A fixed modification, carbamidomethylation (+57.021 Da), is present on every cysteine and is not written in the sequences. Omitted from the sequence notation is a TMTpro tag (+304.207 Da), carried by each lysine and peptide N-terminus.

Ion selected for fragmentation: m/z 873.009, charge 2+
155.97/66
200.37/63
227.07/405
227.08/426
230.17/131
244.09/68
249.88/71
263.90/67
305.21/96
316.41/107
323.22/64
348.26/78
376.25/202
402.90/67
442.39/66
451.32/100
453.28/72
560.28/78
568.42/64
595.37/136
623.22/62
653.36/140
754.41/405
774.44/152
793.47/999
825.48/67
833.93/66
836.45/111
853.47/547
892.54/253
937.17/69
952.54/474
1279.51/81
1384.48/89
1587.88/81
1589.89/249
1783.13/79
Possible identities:
1. AYNTVVPTSGK (confident, 99%)
PTMs: only the fixed ones
Formula: C66[13C]14H131N15[15N]4O23
Calculated monoisotopic mass: 1744.0016 Da
Share of listed intensity explained: 57%
Neutral mass: 1744.003 Da
Peak annotations: y5 = 793.47, b5 = 853.47, b6 = 952.54, b4 = 754.41, y6 = 892.54, b1 = 376.25, b3 = 653.36, y3 = 595.37, b5-NH3 = 836.45, y1 = 451.32, whole tag = 305.21, a1 = 348.26, a5 = 825.48

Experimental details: Enzyme: trypsin. The spectra were recorded on Orbitrap Exploris 480. Where isotope peaks gave a fragment's charge, it was converted to its singly charged m/z.